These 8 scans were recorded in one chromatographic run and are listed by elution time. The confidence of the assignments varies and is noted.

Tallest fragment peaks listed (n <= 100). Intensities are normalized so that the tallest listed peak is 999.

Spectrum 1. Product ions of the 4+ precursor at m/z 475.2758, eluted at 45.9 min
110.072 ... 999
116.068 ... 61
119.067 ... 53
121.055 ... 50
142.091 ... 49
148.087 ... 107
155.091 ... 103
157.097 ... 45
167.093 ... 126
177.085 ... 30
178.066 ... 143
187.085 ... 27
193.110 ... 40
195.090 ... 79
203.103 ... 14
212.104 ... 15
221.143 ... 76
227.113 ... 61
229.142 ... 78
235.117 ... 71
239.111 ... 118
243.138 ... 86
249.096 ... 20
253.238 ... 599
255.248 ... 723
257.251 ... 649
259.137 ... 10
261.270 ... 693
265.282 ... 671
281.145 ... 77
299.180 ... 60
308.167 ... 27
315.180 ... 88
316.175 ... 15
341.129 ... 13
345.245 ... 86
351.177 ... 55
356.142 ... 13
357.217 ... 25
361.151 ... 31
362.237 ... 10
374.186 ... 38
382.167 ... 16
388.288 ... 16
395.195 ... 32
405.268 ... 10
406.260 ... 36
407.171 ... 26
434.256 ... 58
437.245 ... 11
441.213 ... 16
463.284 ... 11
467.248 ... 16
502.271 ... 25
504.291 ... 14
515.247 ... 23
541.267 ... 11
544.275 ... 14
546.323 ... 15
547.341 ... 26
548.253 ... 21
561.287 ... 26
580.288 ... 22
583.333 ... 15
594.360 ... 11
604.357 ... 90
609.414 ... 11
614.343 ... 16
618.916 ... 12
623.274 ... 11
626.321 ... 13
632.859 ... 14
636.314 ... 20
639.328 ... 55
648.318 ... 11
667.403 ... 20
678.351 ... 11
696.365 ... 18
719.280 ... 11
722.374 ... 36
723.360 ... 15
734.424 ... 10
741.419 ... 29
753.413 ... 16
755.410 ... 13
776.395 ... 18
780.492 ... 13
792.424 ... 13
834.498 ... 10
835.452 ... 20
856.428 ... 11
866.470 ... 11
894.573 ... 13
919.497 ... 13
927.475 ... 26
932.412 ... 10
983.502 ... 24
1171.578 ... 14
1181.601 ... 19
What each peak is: -
Peptide matches: no reliable match
Neutral mass: 1897.074 Da

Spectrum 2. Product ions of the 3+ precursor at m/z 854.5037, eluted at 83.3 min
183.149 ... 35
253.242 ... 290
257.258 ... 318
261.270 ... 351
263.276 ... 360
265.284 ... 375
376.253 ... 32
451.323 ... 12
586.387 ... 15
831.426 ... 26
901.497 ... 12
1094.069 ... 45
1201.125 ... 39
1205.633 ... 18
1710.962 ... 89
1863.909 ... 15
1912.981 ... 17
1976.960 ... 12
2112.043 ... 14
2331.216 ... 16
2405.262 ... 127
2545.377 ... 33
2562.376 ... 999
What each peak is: -
Peptide matches: no confident match
Neutral mass: 2560.489 Da

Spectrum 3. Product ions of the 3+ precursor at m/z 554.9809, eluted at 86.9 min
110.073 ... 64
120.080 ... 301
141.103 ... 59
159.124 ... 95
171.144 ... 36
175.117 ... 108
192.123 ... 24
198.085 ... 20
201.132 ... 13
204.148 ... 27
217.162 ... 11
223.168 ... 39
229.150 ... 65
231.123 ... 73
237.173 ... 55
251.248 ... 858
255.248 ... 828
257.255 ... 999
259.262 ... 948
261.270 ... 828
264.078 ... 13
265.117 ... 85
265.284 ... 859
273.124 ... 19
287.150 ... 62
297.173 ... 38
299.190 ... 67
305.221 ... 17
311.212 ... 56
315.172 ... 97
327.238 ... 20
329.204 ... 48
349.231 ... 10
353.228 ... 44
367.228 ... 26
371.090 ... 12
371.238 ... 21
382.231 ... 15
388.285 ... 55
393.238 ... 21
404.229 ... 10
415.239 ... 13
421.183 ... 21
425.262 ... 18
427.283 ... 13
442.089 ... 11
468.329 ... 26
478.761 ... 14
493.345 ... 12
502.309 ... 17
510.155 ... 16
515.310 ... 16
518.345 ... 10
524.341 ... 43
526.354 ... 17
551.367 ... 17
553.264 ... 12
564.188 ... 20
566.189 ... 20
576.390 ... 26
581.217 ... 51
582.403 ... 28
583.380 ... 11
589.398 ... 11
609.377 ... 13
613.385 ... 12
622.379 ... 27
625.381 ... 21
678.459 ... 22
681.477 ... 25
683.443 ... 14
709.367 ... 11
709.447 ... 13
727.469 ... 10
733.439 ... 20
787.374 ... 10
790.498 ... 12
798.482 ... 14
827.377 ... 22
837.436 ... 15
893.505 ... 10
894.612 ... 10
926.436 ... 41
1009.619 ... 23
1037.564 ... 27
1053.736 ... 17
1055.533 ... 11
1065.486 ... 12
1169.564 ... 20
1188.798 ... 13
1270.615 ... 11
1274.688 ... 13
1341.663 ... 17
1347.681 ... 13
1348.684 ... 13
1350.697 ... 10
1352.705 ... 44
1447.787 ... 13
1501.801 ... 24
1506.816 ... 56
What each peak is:
y(1) +R: 175.117
y(3) +MD: 421.183
y(4) +C(+57.02): 581.217
y(7) +VVF: 926.436
b(3) 2+ +(+304.21)-K(+304.21)VV: 468.329
y(2)-NH3: 273.124
y(4)-NH3: 564.188
imm. F: 120.080
Peptide matches:
#1 (+304.21)-K(+304.21)VVFC(+57.02)MDR 55%
Neutral mass: 1661.921 Da

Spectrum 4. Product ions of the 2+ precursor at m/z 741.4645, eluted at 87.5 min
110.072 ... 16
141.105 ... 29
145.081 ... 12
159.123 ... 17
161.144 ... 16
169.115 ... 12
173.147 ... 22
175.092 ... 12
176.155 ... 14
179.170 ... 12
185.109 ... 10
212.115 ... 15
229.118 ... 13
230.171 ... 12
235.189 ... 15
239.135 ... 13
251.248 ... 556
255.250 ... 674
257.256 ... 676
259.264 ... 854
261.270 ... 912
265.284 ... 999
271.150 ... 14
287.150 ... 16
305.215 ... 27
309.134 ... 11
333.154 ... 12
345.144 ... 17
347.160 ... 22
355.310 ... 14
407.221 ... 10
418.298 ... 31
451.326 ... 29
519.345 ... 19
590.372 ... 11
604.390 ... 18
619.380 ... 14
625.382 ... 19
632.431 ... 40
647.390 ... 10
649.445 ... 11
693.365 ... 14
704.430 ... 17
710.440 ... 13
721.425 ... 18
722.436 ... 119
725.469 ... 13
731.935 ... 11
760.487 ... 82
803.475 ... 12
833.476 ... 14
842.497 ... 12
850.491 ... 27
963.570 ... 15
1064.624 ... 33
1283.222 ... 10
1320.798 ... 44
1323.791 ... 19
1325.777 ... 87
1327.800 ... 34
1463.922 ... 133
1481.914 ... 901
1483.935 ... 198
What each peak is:
y(3) +SSK(+304.21): 625.382
y(4) +P: 722.436
y(5) +Q: 850.491
y(6) +L: 963.570
y(7) +T: 1064.624
b(1) +(+304.21)-L: 418.298
b(2) +T: 519.345
b(3) +L: 632.431
b(4) +Q: 760.487
y(4)-H2O: 704.430
prec: 1481.914
tag ion: 305.215
Peptide matches:
#1 (+304.21)-LTLQPSSK(+304.21) 90%
Species: Cricetulus griseus; Neutral mass: 1480.914 Da

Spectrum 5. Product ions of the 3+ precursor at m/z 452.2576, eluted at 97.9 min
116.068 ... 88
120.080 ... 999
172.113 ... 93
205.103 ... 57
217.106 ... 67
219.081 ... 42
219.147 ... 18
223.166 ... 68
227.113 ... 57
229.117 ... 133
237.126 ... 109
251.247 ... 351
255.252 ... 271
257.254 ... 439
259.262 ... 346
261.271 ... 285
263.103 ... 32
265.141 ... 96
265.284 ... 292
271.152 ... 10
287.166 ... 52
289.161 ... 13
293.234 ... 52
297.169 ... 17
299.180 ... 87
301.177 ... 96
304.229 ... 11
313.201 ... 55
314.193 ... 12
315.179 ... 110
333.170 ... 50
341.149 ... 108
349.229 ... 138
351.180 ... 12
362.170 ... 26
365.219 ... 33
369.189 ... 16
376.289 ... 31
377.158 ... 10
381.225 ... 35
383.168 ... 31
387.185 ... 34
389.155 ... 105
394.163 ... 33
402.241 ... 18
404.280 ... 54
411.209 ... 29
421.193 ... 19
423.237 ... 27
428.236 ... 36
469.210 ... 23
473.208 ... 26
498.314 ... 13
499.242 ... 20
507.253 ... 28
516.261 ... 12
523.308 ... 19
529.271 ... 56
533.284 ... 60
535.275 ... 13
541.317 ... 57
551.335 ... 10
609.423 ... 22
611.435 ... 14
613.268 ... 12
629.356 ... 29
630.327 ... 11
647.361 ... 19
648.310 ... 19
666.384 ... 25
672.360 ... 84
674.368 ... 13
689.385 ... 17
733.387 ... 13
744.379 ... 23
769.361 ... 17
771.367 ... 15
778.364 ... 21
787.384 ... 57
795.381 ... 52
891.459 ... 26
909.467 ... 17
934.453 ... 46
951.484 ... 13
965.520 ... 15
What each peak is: -
Peptide matches: not identified
Neutral mass: 1353.751 Da

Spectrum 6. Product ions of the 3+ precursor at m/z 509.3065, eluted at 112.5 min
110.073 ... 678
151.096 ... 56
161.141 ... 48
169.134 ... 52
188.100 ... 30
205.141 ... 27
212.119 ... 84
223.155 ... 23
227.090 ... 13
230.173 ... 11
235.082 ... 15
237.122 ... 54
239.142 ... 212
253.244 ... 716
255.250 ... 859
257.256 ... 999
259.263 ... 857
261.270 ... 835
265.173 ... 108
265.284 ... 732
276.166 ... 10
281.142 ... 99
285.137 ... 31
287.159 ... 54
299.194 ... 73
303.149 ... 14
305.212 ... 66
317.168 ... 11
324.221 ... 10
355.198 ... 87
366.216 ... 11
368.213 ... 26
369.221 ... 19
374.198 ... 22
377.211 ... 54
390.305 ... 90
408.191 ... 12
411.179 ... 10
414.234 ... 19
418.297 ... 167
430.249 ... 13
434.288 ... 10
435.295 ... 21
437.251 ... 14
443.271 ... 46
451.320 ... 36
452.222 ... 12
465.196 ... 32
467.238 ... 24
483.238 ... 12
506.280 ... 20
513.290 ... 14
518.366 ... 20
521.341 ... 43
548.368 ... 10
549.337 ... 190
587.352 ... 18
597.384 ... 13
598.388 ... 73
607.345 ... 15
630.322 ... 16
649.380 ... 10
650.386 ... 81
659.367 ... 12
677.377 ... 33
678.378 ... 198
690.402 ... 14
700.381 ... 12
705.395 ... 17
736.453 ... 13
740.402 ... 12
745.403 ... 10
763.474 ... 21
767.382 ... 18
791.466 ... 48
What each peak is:
y(1) +K(+304.21): 451.320
y(2) +F: 598.388
b(1) +(+304.21)-L: 418.297
b(2) +M: 549.337
b(3) +E: 678.378
b(4) +L: 791.466
y(1)-NH3: 434.288
a(1): 390.305
a(2): 521.341
a(3): 650.386
a(4): 763.474
imm. H: 110.073
tag ion: 305.212
Peptide matches:
#1 (+304.21)-LMELHFK(+304.21) 70%
Neutral mass: 1524.898 Da

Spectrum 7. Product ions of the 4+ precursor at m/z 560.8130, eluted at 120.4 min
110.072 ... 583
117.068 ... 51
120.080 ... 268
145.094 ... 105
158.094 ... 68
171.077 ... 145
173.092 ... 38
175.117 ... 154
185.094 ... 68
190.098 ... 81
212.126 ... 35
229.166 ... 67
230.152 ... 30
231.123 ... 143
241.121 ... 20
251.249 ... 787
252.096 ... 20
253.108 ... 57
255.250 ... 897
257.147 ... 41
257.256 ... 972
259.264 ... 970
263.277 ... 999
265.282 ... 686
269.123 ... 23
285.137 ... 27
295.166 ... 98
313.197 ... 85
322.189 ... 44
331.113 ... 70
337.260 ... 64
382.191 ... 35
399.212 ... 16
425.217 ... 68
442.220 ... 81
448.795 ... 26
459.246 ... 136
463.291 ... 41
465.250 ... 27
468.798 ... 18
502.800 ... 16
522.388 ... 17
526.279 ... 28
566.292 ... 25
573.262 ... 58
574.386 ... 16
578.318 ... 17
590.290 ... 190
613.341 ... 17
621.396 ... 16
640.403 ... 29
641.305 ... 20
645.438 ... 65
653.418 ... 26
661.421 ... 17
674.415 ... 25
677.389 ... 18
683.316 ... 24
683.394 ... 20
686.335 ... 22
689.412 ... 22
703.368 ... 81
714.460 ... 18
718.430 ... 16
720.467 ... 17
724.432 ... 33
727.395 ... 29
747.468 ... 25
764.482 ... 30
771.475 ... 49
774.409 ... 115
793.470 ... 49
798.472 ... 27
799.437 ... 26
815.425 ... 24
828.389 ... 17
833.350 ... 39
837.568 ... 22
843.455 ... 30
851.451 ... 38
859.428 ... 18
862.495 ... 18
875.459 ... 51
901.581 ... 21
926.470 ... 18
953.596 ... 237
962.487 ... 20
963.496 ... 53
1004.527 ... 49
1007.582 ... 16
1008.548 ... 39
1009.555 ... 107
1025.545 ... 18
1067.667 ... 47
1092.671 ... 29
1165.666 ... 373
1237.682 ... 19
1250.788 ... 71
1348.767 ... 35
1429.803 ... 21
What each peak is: -
Peptide matches: unknown
Neutral mass: 2239.223 Da

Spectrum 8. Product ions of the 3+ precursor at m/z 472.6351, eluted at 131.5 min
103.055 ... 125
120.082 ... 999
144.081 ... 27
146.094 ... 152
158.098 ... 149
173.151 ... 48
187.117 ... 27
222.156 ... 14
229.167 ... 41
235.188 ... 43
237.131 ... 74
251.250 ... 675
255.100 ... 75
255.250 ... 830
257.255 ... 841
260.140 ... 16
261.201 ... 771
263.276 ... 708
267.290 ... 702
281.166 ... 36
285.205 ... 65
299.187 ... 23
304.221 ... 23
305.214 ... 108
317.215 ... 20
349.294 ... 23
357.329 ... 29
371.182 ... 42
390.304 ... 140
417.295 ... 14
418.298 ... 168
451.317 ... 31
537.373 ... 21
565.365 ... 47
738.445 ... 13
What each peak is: -
Peptide matches: unidentified
Neutral mass: 1414.883 Da

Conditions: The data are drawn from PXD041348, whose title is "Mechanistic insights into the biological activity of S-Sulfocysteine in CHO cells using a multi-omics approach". Organism of origin: Cricetulus griseus. Proteins were cut into peptides with trypsin. Which instrument? timsTOF Pro.